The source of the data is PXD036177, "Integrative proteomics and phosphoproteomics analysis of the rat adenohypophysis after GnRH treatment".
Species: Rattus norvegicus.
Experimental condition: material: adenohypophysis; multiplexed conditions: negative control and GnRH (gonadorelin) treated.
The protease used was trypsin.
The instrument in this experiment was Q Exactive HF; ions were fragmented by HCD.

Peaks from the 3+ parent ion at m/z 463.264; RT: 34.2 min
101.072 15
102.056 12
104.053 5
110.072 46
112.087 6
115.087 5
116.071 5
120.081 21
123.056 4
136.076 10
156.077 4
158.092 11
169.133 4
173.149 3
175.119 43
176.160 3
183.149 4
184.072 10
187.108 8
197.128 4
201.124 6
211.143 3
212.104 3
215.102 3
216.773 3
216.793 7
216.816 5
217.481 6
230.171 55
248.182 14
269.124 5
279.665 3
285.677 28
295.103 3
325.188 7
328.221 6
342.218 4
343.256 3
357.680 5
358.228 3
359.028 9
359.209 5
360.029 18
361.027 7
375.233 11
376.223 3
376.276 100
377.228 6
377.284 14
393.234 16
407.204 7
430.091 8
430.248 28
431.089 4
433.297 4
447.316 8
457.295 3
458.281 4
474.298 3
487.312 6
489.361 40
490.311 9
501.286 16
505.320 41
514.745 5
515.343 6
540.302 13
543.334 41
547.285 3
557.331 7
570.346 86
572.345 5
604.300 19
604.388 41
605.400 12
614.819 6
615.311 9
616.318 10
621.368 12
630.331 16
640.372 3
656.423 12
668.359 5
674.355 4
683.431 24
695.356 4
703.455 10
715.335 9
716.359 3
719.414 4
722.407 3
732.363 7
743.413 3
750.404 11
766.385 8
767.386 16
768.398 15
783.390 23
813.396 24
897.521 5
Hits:
1) [TMT6plex]-AELLQGGDSLR | 95%
Chemical formula: C56[13C]4H103N16[15N]O20; Explained intensity: 23%; Source protein: Vesicle transport protein SEC20 (Bnip1, Q8VHI8); Measured neutral mass: 1386.770 Da
Annotated peaks: y1+ (175.119) | y3+ (375.233) | y5+ (547.285) | y6+ (604.300) | y7+ (732.363) | b2+ (430.248) | b3+ (543.334) | b4+ (656.423) | y1-NH3+ (158.092) | y7-NH3+ (715.335) | y7-H2O++ (357.680) | a3+ (515.343) | Q immonium (101.072) | E immonium (102.056) | R-NH3 immonium (112.087) | intact tag (230.171)
Likely co-fragmented peptide: [TMT6plex]-YFQDVEK[TMT6plex], charge 3, m/z 462.93; its peaks: y1+ (376.276) | y2+ (505.320) | b2+ (540.302) | y3+ (604.388) | b3+ (668.359) | y4+ (719.414) | b4+ (783.390)